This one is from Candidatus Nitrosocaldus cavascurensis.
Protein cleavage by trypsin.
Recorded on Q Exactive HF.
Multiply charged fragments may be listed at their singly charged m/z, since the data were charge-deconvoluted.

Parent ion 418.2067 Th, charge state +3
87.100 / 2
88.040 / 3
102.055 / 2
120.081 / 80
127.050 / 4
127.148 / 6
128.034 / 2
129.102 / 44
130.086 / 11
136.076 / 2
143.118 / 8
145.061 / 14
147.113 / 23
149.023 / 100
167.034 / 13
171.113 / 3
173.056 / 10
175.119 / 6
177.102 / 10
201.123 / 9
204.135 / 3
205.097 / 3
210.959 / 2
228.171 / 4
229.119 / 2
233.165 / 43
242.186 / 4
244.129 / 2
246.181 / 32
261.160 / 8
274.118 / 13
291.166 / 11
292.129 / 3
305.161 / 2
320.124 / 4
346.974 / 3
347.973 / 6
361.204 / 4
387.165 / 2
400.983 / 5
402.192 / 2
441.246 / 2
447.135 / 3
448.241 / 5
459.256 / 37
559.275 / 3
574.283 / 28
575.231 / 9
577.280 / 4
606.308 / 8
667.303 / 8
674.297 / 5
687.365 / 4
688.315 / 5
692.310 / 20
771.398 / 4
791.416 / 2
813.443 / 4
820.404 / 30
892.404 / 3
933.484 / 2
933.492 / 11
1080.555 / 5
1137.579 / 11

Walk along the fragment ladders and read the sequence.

Converting the precursor at m/z 418.2067 (3+) to neutral mass gives 1251.598 Da.

Reading from the C-terminal end, the y series starts at water plus a proton (19.018):
y1 147.113: +128.095 = K
y2 246.181: +99.068 = V
y3 361.204: +115.023 = D
y4 448.241: +87.037 = S
y5 577.280: +129.039 = E
y6 692.310: +115.030 = D
y7 820.404: +128.094 = K
y8 933.492: +113.088 = L/I
y9 1080.555: +147.063 = F
y10 1137.579: +57.024 = G
MH+ minus the last y ion: 115.03 = perhaps D

b ladder as read from the N-terminus, with a proton (1.007) as the base:
b2 173.056: +172.049 = a gap, perhaps D + G
b3 320.124: +147.068 = F
b(n) 892.404: +572.280 = a gap (residues unknown)
Between the last b ion and the whole peptide (MH+ - H2O): 342.19 = a gap, perhaps R + W

So far the sequence reads [gap 115.03]GFLKDESDVK, with masses in place of the unread parts. L stands for leucine or isoleucine, which have the same mass.

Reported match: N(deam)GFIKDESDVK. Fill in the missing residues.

115.03 = N(deam) (calculated 115.027)
Peptide mass: 1251.598 Da (calculated).

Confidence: 98%
Explained peaks:
- 88.04: a1
- 102.06: immonium E
- 120.08: immonium F
- 129.10: y1-H2O
- 130.09: y1-NH3
- 145.06: a2
- 147.11: y1
- 173.06: b2
- 228.17: y2-H2O
- 246.18: y2
- 292.13: a3
- 320.12: b3
- 361.20: y3
- 402.19: y7-NH3²⁺
- 447.14: int DESD
- 448.24: y4
- 559.28: y5-H2O
- 577.28: y5
- 674.30: y6-H2O
- 692.31: y6
- 820.40: y7
- 892.40: b8
- 933.49: y8
- 1080.56: y9
- 1137.58: y10